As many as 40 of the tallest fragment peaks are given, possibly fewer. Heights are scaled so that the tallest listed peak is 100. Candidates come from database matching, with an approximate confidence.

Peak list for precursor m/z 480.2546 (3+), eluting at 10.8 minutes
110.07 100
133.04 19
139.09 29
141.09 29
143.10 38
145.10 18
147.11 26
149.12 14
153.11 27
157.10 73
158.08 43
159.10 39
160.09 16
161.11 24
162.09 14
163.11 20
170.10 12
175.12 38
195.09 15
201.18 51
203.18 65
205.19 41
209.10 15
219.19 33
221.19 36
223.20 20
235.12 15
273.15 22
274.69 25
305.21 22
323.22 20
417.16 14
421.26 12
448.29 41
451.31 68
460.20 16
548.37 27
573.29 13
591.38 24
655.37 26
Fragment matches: 451.31 = y1 +K[iTRAQ8plex], 548.37 = y2 +P, 274.69 = y2 2+, 209.10 = b2 +AH, 460.20 = b5 +GHG, 573.29 = b6 +L, 110.07 = Imm-H, 133.04 = Imm-C(cam)
Top candidate: AHGHGLC[Carbamidomethyl]TGPK[iTRAQ8plex]
Assignment confidence: tentative, 50%
Close rivals: AHGHGIC[Carbamidomethyl]TGPK[iTRAQ8plex] (tentative, 50%)
Observed mass: 1437.742 Da

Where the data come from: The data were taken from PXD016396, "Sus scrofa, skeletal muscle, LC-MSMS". In terms of species, the sample is from Sus scrofa domesticus. Digestion was done with trypsin. Peptides were fragmented with HCD and the spectra were recorded on Orbitrap Fusion.